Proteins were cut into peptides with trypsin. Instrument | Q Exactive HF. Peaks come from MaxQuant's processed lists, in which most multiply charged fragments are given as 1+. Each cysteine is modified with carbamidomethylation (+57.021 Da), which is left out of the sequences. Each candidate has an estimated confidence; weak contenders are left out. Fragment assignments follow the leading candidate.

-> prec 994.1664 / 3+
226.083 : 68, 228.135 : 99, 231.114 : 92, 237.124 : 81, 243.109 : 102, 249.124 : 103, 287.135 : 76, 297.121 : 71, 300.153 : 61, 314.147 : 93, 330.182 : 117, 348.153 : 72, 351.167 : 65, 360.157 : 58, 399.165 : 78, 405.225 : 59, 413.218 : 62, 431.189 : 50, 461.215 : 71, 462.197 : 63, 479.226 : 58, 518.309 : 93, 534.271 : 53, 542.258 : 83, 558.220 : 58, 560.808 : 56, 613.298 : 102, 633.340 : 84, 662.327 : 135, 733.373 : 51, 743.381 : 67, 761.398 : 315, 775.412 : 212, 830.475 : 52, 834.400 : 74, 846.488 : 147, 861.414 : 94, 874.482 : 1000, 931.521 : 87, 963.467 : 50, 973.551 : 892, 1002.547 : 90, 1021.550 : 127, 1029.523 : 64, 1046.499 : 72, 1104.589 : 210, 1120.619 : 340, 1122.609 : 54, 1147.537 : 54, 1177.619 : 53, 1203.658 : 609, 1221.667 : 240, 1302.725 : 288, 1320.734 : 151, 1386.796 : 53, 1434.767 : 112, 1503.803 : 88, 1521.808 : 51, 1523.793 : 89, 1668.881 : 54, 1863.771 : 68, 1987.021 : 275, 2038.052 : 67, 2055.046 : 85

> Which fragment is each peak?
  237.12 y2 +AF
  351.17 y3 +N
  479.23 y4 +Q
  405.23 b4
  518.31 b5 +I
  633.34 b6 +D
  761.40 b7 +Q
  874.48 b8 +I
  973.55 b9 +V
  1120.62 b10 +F
  560.81 b10++
  1221.67 b11 +T
  1320.73 b12 +V
  1434.77 b13 +N
  1521.81 b14 +S
  1668.88 b15 +F
  461.22 y4-H2O
  462.20 y4-NH3
  743.38 b7-H2O
  1203.66 b11-H2O
  1302.73 b12-H2O
  1503.80 b14-H2O
  2038.05 b19-H2O
  846.49 a8
  228.14 int VQ
  231.11 int FT-H2O
  243.11 int QN
  249.12 int FT
  287.14 int TGQ
  314.15 int QNA
  413.22 int VQNA
  534.27 int PAHID
  662.33 int PAHIDQ

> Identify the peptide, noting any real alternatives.
#1 VPAHIDQIVFTVNSFTGQTFAEVQNAF (high)

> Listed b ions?
b4, b5, b6, b7, b8, b9, b10, b11, b12, b13, b14 and b15.

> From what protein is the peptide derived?
Stress response protein SCP2 (yceC1, A0ABY3YVC0), residues 104 to 130.